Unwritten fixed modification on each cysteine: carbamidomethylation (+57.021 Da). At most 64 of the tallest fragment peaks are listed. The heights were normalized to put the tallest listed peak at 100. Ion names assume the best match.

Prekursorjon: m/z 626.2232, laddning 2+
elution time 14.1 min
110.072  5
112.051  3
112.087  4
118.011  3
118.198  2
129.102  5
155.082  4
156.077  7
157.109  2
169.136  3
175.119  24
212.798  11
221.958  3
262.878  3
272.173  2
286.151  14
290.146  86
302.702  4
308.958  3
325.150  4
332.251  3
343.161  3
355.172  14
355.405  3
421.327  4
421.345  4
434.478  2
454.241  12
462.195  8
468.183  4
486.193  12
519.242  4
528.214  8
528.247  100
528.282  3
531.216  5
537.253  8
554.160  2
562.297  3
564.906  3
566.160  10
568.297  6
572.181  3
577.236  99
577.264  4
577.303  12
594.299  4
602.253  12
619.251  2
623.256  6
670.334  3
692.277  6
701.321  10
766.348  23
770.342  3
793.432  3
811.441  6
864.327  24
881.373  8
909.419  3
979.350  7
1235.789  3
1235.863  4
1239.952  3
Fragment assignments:
- 175.119: y1 +R
- 290.146: y2 +D
- 462.195: y4 +GD
- 286.151: b2 +RE
- 623.256: b5 +S(+79.97)VA
- 157.109: y1-H2O
- 531.216: y5-H3PO4
- 602.253: y6-H3PO4
- 701.321: y7-H3PO4
- 355.172: b3-H3PO4
- 454.241: b4-H3PO4
- 692.277: b6-H3PO4
- 864.327: b8-H3PO4
- 979.350: b9-H3PO4
- 577.236: p-H3PO4^2
- 112.087: R-NH3 immonium
Call: RES(+79.97)VAS(+79.97)GDDR
Certainty: 0.99
Competing matches: none in contention
PTMs: phosphorylation on S3 and phosphorylation on S6
Precursor mass error: -0.9 ppm
Backbone bonds with an ion: 5 of 9
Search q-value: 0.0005
Protein: Microtubule-associated protein 1B (MAP1B, P46821)
Position in protein: 990-999
Measured neutral mass: 1250.432 Da

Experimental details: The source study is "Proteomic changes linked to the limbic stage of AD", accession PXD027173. The sample material stems from Homo sapiens. The sample: material: brain tissue, CA1 field of hippocampus; clinical group: Alzheimer's disease (Braak stage III-IV); extract: Fe(III)-IMAC phosphopeptide enrichment. Digestion was done with trypsin. Acquisition: HCD on Q Exactive HF.